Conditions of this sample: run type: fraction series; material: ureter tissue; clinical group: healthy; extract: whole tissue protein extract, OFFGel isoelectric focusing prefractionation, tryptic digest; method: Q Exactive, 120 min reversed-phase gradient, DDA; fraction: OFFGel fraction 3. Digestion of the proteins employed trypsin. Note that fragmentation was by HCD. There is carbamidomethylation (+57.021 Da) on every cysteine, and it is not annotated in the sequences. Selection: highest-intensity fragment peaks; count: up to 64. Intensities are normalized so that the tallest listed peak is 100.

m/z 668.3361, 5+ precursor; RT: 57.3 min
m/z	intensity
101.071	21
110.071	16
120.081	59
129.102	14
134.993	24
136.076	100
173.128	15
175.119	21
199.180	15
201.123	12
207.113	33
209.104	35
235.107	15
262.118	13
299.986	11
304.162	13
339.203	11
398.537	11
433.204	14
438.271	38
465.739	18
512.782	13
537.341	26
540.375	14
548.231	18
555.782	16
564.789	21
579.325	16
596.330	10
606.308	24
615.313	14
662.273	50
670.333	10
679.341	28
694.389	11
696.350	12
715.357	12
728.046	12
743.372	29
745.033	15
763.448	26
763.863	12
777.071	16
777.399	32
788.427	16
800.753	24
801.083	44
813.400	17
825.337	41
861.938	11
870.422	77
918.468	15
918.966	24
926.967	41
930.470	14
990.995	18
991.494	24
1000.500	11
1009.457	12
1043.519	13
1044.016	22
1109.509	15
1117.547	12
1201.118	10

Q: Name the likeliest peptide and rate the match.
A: HAPRHPSFPTTQQLNVDRVFALYNDEER
Confidence in the match: 99%

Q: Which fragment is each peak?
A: 101.071 -> immonium Q, 110.071 -> immonium H, 120.081 -> immonium F, 136.076 -> immonium Y, 175.119 -> y1, 207.113 -> internal SF-CO, 209.104 -> b2, 235.107 -> internal SF, 304.162 -> y2, 433.204 -> y3, 465.739 -> b8^2, 548.231 -> y4, 555.782 -> b10-H2O^2, 564.789 -> b10^2, 606.308 -> b11-H2O^2, 615.313 -> b11^2, 662.273 -> y5, 670.333 -> b12-H2O^2, 679.341 -> b12^2, 728.046 -> b19^3, 743.372 -> b13^2, 763.863 -> y12^2, 777.071 -> b20^3, 777.399 -> b20^3 isotope, 800.753 -> b21^3, 801.083 -> b21^3 isotope, 813.400 -> y13^2, 825.337 -> y6, 870.422 -> y14^2, 926.967 -> y15^2, 930.470 -> b8, 990.995 -> y16^2, 991.494 -> y16^2 isotope, 1009.457 -> y8

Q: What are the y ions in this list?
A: y1, y2, y3, y4, y5, y6, y8, y12, y13, y14, y15 and y16.

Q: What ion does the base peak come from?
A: The identity of the m/z 136.076 peak is immonium Y: the immonium ion of tyrosine.

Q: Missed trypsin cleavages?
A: 2 missed: after R4 and R18.